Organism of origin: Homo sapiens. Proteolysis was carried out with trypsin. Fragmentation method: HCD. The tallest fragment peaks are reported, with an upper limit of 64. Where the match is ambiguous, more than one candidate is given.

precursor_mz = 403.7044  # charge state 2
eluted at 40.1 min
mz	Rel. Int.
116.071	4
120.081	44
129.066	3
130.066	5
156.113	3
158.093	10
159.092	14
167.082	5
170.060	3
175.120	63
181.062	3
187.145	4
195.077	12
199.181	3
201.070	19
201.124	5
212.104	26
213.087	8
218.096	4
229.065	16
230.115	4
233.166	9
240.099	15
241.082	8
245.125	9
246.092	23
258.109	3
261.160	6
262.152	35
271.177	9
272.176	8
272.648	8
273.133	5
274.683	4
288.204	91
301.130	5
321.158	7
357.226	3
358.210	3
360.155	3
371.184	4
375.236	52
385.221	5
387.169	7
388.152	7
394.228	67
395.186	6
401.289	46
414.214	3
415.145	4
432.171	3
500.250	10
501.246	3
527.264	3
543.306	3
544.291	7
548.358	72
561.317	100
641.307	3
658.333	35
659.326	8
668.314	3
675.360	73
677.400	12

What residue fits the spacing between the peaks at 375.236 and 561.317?
Observed 186.081, residue mass 186.079, matched to tryptophan (W).

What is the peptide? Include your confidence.
MNWLSR - firm, 99%

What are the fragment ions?
158.093 [y1-NH3]; 159.092 [imm. W]; 175.120 [y1]; 201.124 [LS internal]; 218.096 [a2]; 229.065 [b2-NH3]; 245.125 [y2-NH3]; 246.092 [b2]; 262.152 [y2]; 272.648 [y4-NH3^2]; 273.133 [NW-CO internal]; 301.130 [NW internal]; 357.226 [y3-H2O]; 358.210 [y3-NH3]; 375.236 [y3]; 414.214 [NWL internal]; 415.145 [b3-NH3]; 432.171 [b3]; 501.246 [NWLS internal]; 543.306 [y4-H2O]; 544.291 [y4-NH3]; 561.317 [y4]; 658.333 [y5-NH3]; 675.360 [y5]

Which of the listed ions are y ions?
y1, y2, y3, y4 and y5.

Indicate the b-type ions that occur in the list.
b2 and b3.